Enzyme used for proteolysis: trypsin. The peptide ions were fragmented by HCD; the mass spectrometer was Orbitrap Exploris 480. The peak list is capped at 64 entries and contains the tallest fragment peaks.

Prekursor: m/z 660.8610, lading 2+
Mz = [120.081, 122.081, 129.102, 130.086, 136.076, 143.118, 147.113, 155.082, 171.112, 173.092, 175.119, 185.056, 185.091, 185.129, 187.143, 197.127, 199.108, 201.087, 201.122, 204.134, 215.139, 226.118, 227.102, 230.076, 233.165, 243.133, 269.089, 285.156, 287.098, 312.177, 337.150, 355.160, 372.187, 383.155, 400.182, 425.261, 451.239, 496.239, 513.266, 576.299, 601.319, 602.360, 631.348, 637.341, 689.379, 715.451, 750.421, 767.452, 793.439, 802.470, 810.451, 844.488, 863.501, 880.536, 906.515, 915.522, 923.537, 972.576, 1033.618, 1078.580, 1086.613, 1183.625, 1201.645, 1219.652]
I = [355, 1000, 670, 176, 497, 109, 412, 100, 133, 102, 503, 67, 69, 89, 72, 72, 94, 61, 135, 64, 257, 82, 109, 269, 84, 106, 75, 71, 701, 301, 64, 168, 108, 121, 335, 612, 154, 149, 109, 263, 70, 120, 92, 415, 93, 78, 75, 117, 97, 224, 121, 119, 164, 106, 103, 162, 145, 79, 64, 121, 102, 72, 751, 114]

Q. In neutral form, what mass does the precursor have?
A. Take the m/z, subtract 1.00728, multiply what remains by 2, and you get 1319.707 Da.

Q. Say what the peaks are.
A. y1 +R = 175.119 | y5 = 602.360 | y6 +I = 715.451 | y7 +E = 844.488 | y8 +A = 915.522 | y9 +Y = 1078.580 | b2 +EL = 243.133 | a2 = 215.139 | immonium Y = 136.076

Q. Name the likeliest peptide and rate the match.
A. {"ELYAEIGELKR": 0.99}